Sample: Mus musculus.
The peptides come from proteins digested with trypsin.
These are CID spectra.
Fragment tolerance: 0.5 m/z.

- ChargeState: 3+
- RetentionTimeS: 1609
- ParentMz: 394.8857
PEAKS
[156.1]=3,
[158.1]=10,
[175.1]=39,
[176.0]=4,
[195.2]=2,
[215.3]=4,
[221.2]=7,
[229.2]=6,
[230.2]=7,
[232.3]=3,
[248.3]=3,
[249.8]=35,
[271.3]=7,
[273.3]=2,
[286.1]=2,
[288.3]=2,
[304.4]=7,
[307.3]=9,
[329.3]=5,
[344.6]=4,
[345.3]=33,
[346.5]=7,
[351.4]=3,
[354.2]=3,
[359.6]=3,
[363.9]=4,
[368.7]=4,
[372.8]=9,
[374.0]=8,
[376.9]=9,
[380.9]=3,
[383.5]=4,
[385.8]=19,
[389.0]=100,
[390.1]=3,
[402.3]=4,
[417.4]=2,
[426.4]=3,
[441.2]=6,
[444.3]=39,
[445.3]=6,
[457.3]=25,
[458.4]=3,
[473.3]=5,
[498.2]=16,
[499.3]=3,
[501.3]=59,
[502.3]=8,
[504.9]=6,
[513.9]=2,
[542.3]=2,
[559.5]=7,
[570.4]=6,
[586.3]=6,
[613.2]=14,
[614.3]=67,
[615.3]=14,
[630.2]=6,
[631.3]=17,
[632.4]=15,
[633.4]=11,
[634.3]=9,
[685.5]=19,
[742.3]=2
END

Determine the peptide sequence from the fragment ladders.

The precursor m/z of 394.8857 at charge 3+ translates to a neutral mass of 1181.635 Da.

y series, C-terminal end first, starting from the mass of water plus a proton (19.018):
y1 175.1: +156.1 = R
y3 441.2: +266.1 = possibly E + H (order not shown)
y4 498.2: +57.0 = G
y5 613.2: +115.0 = D
MH+ - last y ion: 569.4 = a gap, not read here

b series, N-terminal end first, starting from the mass of a proton (1.007):
b1 329.3: +328.3 = V with the terminal +229.16
b2 457.3: +128.0 = Q
b3 570.4: +113.1 = L/I
b4 685.5: +115.1 = D
b5 742.3: +56.8 = G
From: last b ion; to: whole peptide (MH+ - H2O); difference: 422.3 = a gap, not read here

These singly charged ions give only part of the sequence: [TMT6plex]-VQLDG<gap 266.1>R. Any L could be I.

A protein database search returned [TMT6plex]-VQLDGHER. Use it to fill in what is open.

266.1: HE, 266.102 by calculation
Its calculated mass is 1181.636 Da, and the precursor gives 1181.635.

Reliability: 0.99
Fragment ions: {"158.1": "y1-NH3", "175.1": "y1", "249.8": "y4++", "307.3": "y5++", "329.3": "b1", "389.0": "precursor-H2O+++", "441.2": "y3", "457.3": "b2", "458.4": "b2 isotope", "498.2": "y4", "499.3": "y4 isotope", "504.9": "b7++", "570.4": "b3", "613.2": "y5", "685.5": "b4", "742.3": "b5"}